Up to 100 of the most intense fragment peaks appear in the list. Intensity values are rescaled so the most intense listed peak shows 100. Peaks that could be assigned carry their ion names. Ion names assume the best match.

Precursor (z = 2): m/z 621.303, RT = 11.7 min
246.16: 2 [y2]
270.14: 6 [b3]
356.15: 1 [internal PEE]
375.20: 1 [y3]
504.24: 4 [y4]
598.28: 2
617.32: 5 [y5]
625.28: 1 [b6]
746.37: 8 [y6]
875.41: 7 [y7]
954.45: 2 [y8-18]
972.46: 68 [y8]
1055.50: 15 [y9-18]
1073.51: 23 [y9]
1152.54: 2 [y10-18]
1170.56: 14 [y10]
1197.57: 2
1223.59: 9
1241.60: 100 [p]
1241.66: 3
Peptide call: APTPEEIEEAR
P(correct): 0.99
Molecular formula: C52H84N14O21
Calculated mass: 1240.5935 Da
Matched intensity: 95%
Backbone bonds with an ion: 9 of 10
Protein match: YlbF family regulator (Amuc_1588, B2ULM1)
Precursor neutral mass: 1240.591 Da
Stretches of unproven order: A10-R11

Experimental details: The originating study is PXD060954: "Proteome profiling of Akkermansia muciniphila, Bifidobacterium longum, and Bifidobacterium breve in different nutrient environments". Sample species: Akkermansia muciniphila ATCC BAA-835. Digestion of the proteins employed trypsin. Instrument | timsTOF Pro.